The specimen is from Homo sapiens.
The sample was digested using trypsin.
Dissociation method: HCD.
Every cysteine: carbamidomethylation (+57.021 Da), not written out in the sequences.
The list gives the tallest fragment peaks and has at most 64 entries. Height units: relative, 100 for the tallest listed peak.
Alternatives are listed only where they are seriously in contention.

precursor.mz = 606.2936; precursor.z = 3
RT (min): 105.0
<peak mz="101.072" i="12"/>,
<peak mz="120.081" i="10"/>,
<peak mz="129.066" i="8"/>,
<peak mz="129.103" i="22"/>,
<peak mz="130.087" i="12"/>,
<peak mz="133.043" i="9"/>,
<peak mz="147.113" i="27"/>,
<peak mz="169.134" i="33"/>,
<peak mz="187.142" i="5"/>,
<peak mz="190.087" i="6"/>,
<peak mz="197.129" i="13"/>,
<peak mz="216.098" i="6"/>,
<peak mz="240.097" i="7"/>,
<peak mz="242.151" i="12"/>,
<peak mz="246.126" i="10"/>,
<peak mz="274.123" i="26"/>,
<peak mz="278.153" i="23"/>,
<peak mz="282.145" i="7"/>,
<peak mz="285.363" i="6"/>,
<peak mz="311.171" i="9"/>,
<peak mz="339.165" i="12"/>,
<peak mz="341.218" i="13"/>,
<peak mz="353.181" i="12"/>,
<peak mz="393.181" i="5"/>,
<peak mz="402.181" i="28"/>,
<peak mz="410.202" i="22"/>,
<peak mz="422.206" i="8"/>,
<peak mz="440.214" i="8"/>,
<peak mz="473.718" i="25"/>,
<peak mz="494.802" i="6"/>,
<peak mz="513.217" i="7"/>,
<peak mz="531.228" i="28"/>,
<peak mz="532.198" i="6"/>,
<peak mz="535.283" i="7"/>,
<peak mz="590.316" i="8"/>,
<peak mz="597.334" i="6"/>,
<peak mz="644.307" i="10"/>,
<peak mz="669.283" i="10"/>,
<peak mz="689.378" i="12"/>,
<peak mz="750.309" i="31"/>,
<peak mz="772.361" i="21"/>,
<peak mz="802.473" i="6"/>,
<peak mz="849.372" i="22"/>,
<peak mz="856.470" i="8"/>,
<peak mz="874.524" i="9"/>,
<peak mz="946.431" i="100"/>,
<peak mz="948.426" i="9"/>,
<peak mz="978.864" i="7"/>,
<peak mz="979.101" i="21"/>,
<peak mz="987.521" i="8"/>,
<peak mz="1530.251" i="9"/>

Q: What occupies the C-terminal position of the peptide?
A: K, that is, lysine.

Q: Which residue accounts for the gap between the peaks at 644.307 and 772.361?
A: The step is 128.054; glutamine (Q) has residue mass 128.059 and matches it.

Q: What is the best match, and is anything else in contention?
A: {"EQICLQVPVNENDMK": "99%"}

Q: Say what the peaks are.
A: [(101.072, "imm(Q)"), (129.103, "y1-H2O"), (130.087, "y1-NH3"), (133.043, "imm(C(cam))"), (147.113, "y1"), (169.134, "int(VP-CO)"), (197.129, "int(VP)"), (240.097, "b2-H2O"), (242.151, "int(QI)"), (246.126, "int(IC-CO)"), (274.123, "int(IC)"), (278.153, "y2"), (311.171, "int(PVN)"), (341.218, "int(LQV)"), (353.181, "b3-H2O"), (393.181, "y3"), (402.181, "int(QIC)"), (440.214, "int(PVNE)"), (473.718, "y8++"), (513.217, "b4-H2O"), (531.228, "b4"), (644.307, "b5"), (669.283, "int(PVNEND)"), (750.309, "y6"), (772.361, "b6"), (849.372, "y7"), (946.431, "y8")]

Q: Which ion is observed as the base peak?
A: The ion observed at m/z 946.431 is y8. It represents the last 8 residues (PVNENDMK), charge 1+.

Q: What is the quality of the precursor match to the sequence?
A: Calculation gives m/z 606.2904, hence an error of +5.2 ppm.